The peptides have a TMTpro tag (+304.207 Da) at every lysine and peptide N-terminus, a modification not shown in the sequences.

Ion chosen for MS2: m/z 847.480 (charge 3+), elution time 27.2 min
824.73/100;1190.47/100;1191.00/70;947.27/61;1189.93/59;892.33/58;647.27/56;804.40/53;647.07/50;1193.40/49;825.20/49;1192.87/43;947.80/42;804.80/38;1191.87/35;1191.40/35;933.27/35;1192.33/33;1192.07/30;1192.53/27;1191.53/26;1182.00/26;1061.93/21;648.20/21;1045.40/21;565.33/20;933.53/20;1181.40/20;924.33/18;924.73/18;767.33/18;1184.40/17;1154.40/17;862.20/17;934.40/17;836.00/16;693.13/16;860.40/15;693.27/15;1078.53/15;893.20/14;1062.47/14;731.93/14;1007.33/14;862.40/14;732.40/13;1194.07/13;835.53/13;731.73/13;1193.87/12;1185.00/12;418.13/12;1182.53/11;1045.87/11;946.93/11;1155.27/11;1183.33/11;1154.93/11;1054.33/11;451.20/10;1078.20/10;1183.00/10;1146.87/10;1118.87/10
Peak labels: 418.13 b1 | 451.20 y1 | 565.33 y2 | 647.27 b3 | 648.20 b3 13C | 693.13 y3 | 731.93 b8++ | 767.33 b9++ | 804.40 y9++ | 824.73 b10++ | 860.40 b11++ | 862.20 b5 | 892.33 y5 | 893.20 y5 13C | 924.33 b12++ | 933.27 b6 | 947.27 y12++ | 1007.33 y6 | 1045.40 b14++ | 1061.93 y14++ | 1078.53 y7
ID: LNDSQAPKADAQQNK
Estimated probability: 0.99
Mods: only the fixed ones
Explained intensity: 36%
Backbone bonds with an ion: 11 of 14
From protein: Immunoglobulin G-binding protein A (spa, P38507)
Protein's organism: Staphylococcus aureus
Observed mass: 2539.418 Da

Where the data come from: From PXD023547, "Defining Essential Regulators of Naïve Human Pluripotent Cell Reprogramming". Organism(s): Homo sapiens. Sample details: material: pluripotent stem cell chromatin; extract: anti-PCGF3+5 chromatin immunoprecipitation (RIME). The digesting enzyme was trypsin. Instrument: Orbitrap Fusion Lumos (fragmentation by CID). MS2 resolution: low (0.5 m/z tolerance).